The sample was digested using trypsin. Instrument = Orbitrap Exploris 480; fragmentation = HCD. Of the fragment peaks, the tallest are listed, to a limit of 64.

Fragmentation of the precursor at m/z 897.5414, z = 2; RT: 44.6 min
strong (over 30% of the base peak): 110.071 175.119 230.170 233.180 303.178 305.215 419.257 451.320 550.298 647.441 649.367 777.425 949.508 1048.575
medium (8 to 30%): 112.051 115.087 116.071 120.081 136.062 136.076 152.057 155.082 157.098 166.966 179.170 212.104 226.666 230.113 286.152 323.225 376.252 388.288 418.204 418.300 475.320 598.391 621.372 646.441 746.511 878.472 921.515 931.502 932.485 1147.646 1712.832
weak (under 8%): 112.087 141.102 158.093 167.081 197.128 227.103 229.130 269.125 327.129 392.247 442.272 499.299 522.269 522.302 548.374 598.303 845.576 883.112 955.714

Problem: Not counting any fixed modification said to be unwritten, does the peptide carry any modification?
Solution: Yes, it is modified: a TMTpro tag on the N-terminus and a TMTpro tag on K11.

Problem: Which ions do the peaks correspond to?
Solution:
* 451.320 = y1 +K(tmtpro)
* 647.441 = y3 +PV
* 746.511 = y4 +V
* 845.576 = y5 +V
* 419.257 = b1 +(tmtpro)-N
* 550.298 = b2 +M
* 649.367 = b3 +V
* 777.425 = b4 +Q
* 878.472 = b5 +T
* 949.508 = b6 +A
* 1048.575 = b7 +V
* 1147.646 = b8 +V
* 931.502 = b6-H2O
* 932.485 = b6-NH3
* 522.302 = a2
* 621.372 = a3
* 921.515 = a6
* 197.128 = internal-VP
* 212.104 = internal-QT-H2O
* 230.113 = internal-QT
* 305.215 = whole tag

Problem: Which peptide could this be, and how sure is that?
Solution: {"(tmtpro)-NMVQTAVVPVK(tmtpro)": 0.99}

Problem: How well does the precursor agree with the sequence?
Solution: The calculated m/z is 897.5438, so the error is -2.7 ppm.

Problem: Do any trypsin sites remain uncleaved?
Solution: No missed cleavages.

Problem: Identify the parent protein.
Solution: Nuclear inhibitor of protein phosphatase 1 (PPP1R8, Q12972), residues 224 to 234.